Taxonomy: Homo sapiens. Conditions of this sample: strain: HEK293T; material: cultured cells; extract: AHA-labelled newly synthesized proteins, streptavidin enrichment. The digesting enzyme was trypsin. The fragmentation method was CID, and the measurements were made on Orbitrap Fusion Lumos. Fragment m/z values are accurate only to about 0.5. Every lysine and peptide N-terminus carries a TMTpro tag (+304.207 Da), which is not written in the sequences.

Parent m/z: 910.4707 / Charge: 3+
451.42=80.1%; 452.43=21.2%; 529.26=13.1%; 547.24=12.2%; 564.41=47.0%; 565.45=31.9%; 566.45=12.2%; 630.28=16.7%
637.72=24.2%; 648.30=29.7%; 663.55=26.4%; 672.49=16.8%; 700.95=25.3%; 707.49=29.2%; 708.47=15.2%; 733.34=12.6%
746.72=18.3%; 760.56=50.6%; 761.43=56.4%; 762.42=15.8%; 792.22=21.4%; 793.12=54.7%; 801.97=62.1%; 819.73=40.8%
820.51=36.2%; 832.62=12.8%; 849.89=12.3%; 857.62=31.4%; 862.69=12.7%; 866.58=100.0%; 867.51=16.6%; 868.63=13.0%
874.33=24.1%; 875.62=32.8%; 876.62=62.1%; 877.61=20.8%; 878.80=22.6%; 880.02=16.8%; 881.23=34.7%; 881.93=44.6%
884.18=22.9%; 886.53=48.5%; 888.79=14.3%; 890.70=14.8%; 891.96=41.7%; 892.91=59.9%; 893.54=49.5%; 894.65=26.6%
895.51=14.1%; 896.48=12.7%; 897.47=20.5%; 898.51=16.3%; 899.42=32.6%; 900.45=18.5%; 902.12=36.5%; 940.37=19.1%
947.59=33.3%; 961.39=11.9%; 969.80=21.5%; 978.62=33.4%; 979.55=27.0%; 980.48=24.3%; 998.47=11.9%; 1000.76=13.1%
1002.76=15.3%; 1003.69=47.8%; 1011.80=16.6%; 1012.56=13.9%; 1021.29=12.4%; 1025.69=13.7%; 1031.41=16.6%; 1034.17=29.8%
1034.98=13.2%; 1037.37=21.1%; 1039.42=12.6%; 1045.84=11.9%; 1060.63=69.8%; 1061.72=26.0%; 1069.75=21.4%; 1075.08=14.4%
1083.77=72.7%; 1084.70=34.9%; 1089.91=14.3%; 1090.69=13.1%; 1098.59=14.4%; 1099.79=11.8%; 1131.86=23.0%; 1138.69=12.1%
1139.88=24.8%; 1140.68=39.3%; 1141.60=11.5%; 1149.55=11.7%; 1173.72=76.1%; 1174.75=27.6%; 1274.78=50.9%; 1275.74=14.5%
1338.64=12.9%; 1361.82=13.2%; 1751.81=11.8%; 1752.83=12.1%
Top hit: MATVWDEAEQ[Deamidated]DGIGEEVLK
Confidence: 0.40
Other possibilities: anything else (confidence 0.60)
Measured neutral mass: 2728.390 Da
Assigned peaks: 451.42 = y1; 452.43 = y1 isotope; 564.41 = y2; 663.55 = y3; 707.49 = b4; 708.47 = b4 isotope; 761.43 = y11^2+; 819.73 = b12^2+; 876.62 = b13^2+; 893.54 = b5; 894.65 = b5 isotope; 969.80 = b15^2+; 978.62 = y6; 1034.17 = b16^2+; 1083.77 = b17^2+; 1751.81 = b13; 1752.83 = b13 isotope